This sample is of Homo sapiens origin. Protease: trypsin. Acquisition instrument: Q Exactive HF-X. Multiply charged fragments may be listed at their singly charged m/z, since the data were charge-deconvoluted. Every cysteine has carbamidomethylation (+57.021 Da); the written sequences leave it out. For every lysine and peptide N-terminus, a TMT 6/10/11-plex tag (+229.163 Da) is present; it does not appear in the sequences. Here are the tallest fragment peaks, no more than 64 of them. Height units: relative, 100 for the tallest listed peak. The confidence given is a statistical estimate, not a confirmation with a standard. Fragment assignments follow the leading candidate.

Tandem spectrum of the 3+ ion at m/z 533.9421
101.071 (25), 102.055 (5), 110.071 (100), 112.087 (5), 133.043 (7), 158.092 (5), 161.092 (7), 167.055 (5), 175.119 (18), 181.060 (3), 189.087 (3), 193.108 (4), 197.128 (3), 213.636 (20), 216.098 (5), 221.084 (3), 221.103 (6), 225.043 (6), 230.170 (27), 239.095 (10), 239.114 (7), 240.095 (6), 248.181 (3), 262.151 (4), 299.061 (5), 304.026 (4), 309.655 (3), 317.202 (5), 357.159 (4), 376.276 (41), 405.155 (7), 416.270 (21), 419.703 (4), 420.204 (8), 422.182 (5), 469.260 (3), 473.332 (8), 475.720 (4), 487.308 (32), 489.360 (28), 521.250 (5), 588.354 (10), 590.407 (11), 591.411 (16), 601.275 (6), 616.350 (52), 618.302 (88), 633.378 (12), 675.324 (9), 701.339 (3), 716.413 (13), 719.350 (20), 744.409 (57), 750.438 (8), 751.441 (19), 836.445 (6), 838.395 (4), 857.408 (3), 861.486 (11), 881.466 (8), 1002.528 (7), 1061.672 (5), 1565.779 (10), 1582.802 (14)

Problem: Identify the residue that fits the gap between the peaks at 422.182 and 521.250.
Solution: Spacing 99.068 -> valine (V), residue mass 99.068.

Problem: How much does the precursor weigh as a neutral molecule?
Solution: Computed: 1598.804 Da. Method: (m/z − 1.00728) × 3.

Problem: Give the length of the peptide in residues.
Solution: The peptide is 12 residues long.

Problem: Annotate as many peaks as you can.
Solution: Q immonium 101.071, E immonium 102.055, H immonium 110.071, R-17 immonium 112.087, C(cam) immonium 133.043, y1-17 158.092, y1 175.119, int PV 197.128, int HT-18 221.103, whole tag 230.170, int HT 239.114, y2 262.151, y5(2+) 309.655, b1 317.202, int PVC 357.159, y3-17 405.155, b2 416.270, y7-18(2+) 419.703, y3 422.182, b3 487.308, y4 521.250, a4 588.354, y5-17 601.275, b4 616.350, y5 618.302, y6-18 701.339, a5 716.413, y6 719.350, b5 744.409, y7-18 838.395, b6 881.466

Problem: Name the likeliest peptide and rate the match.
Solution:
- SVAEQHTPVCSR	confident

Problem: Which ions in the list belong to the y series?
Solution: y1, y2, y3, y4, y5 and y6.